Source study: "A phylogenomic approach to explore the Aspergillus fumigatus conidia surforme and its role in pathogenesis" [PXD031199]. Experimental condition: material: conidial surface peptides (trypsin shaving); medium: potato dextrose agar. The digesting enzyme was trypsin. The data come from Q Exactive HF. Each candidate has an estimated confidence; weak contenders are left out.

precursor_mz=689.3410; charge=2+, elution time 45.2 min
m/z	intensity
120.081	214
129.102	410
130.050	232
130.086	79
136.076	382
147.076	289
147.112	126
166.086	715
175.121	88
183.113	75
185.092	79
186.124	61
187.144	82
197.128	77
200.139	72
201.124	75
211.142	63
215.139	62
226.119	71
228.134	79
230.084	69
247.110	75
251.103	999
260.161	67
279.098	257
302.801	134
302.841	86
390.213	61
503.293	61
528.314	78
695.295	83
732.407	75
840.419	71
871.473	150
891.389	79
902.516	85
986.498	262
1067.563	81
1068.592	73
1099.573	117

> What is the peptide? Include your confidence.
DYLDNNRINLQ
Confidence: 0.99
Alternatives: none in contention

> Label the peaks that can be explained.
y1: 147.076
y2: 260.161
y7: 871.473
y8: 986.498
y9: 1099.573
b2: 279.098
b7: 891.389
y1-NH3: 130.050
a2: 251.103
IN-CO internal: 200.139
IN internal: 228.134
Imm-Y: 136.076